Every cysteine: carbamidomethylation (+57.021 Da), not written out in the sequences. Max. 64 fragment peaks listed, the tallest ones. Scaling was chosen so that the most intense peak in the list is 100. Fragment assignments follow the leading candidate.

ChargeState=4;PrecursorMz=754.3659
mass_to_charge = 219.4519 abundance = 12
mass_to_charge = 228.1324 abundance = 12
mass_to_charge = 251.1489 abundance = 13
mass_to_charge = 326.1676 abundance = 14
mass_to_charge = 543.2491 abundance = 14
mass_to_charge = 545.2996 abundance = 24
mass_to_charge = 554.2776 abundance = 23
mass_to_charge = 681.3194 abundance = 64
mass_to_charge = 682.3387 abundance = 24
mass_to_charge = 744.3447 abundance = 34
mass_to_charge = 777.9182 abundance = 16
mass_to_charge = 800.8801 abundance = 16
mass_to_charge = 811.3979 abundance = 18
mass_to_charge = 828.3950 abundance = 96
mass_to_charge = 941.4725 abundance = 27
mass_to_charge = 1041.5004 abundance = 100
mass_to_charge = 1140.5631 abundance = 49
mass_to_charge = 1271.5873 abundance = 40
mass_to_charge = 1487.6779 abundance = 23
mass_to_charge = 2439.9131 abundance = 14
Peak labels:
mz,ion
545.2996,y5
811.3979,y7
1041.5004,y9
1140.5631,y10
1271.5873,y11
1487.6779,y13
744.3447,y13^2
800.8801,y14^2
251.1489,b2
681.3194,b6
828.3950,b7
941.4725,b8
Possible peptides:
1. HISDDIFLTTAEAISEMVTEEHLAEGR | probable, 90%
Precursor mass error: +0.2 ppm
Explained intensity: 80%
Cleavages seen: 11 of 26
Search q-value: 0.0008
From protein: Malic enzyme (me3, A4QPA0)
Protein positions: 506-532
Species: Danio rerio
Precursor neutral mass: 3013.434 Da

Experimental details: Sampled organism(s): Danio rerio. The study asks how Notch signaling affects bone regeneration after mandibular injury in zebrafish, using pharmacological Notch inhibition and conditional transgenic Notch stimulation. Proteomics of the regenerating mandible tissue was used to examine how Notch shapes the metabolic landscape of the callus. Homogenized mandible tissue protein (200 µg) digested by FASP with LysC and trypsin, C18 desalted; nanoUPLC 180 min reversed-phase gradient on Q Exactive HF, positive ESI, Top15 data-dependent HCD. Sample conditions: material: regenerating mandible tissue. Digested with trypsin. Instrument | Q Exactive HF. These are deconvoluted peaks, so an ion of higher charge, the precursor included, can appear at its 1+ m/z.